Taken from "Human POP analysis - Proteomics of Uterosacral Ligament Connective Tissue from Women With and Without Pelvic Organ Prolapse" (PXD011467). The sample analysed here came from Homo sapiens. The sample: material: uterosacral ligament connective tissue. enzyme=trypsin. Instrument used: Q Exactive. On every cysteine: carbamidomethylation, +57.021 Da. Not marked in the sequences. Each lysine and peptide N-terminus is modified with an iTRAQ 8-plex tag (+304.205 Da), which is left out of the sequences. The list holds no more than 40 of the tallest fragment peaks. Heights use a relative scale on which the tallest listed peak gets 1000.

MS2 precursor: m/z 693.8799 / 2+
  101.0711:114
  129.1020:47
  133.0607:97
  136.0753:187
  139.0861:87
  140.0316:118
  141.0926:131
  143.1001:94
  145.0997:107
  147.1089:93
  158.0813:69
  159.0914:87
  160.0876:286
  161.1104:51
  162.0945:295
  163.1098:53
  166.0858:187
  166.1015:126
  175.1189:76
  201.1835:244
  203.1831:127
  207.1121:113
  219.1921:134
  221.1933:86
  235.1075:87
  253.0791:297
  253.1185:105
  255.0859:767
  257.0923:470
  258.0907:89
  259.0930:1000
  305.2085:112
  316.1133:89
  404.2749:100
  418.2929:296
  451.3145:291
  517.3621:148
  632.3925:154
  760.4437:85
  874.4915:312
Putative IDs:
1. LVDQNIFSF (prob. 0.99)
Mods: only the fixed ones | Elemental formula: C58[13C]7H99N14[15N]O18 | Calculated mass: 1385.7498 Da | Mass error: -3.3 ppm | Backbone bonds with an ion: 7 of 8 | Observed mass: 1385.745 Da | Specificity: one end was not made by the enzyme | Order taken from the database: I6-F7
Peak labels: 101.0711 = Q immonium, 166.0858 = y1, 235.1075 = y2-H2O, 253.1185 = y2, 418.2929 = b1, 517.3621 = b2, 632.3925 = b3, 760.4437 = b4, 874.4915 = b5